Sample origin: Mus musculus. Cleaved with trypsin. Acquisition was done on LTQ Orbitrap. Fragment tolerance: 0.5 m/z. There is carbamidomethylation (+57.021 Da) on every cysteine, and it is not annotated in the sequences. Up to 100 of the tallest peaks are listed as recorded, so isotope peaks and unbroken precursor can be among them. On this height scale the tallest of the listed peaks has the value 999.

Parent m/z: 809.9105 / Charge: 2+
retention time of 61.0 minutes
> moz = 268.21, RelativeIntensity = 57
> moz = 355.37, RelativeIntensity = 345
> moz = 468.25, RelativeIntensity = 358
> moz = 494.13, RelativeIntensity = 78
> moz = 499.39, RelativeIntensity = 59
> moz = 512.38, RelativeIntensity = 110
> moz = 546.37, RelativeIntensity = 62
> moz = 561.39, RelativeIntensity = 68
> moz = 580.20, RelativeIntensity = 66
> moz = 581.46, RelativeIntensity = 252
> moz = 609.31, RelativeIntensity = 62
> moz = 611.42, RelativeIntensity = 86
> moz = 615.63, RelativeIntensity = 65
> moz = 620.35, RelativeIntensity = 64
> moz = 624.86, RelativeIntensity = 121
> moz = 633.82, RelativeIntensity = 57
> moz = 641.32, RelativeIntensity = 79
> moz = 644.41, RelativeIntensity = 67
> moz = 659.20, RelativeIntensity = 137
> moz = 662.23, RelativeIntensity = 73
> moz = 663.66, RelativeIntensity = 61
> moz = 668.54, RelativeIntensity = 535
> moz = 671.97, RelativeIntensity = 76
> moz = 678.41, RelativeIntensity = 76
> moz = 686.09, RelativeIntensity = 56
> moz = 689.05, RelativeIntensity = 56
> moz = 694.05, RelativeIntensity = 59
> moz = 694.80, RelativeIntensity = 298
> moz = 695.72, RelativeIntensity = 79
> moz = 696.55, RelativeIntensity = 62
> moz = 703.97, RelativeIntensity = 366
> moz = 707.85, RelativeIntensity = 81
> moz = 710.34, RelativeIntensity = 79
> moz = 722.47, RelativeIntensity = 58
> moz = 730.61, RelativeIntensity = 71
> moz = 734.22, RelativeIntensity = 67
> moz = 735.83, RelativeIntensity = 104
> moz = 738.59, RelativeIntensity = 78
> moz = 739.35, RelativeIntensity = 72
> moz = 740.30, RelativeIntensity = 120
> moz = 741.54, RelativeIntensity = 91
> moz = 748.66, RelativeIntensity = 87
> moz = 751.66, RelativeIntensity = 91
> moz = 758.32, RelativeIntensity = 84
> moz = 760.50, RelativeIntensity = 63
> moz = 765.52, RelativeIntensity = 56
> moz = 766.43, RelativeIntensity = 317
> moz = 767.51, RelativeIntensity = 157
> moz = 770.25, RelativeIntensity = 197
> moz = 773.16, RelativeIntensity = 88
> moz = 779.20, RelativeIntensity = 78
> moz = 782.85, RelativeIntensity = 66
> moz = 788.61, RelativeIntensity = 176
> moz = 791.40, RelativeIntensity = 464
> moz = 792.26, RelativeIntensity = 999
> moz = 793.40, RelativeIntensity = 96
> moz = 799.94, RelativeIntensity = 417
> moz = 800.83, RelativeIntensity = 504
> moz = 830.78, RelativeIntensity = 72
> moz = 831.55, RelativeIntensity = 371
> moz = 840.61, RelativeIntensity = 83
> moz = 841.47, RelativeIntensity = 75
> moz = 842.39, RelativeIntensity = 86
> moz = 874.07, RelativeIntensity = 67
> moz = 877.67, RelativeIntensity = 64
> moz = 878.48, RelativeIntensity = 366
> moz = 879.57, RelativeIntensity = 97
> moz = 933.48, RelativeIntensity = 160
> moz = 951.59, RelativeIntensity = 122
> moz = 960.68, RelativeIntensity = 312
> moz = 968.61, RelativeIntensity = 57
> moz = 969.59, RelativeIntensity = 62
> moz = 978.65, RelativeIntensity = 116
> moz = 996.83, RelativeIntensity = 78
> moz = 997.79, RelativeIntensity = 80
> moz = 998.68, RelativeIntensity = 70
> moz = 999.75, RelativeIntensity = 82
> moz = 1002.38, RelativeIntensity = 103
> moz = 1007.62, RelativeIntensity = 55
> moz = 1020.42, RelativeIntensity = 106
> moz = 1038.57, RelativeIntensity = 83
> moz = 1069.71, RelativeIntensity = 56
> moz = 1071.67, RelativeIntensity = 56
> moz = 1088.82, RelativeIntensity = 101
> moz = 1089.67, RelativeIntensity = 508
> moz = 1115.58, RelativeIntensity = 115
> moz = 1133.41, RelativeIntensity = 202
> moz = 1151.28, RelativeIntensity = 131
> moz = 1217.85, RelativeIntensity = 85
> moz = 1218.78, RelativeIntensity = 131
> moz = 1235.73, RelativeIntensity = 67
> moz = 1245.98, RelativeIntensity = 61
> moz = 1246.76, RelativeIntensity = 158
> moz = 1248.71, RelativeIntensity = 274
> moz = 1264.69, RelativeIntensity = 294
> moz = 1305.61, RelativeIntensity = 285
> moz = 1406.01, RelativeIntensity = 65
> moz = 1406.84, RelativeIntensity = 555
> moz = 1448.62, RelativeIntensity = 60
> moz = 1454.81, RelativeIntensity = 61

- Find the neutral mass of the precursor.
  Using (m/z − 1.00728) × 2, the mass is 1617.806 Da.

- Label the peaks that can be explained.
  268.21 (y2 +DK[Label:13C(6)]); 355.37 (y3 +S); 468.25 (y4 +L); 581.46 (y5 +L); 668.54 (y6 +S); 831.55 (y7 +Y); 960.68 (y8 +E); 1089.67 (y9 +E); 1218.78 (y10 +E); 1305.61 (y11 +S); 1406.84 (y12 +T); 703.97 (y12++); 659.20 (b6); 788.61 (b7 +E); 951.59 (b8 +Y); 1038.57 (b9 +S); 1264.69 (b11 +LL); 1071.67 (y9-H2O); 751.66 (y13-H2O++); 512.38 (b5-H2O); 641.32 (b6-H2O); 933.48 (b8-H2O); 1020.42 (b9-H2O); 1246.76 (b11-H2O); 800.83 (p-H2O++)

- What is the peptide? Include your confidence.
  VLTSEEEYSLLSDK[Label:13C(6)]
Probability: 99%

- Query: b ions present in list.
  b6, b7, b8, b9 and b11.

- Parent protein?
  Protein Niban 1 (Niban1, Q3UW53), residues 125 to 138.

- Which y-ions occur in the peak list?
  y2, y3, y4, y5, y6, y7, y8, y9, y10, y11 and y12.

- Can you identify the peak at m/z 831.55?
  Peak at m/z 831.55, assigned y7: the last 7 residues (YSLLSDK), charge 1+.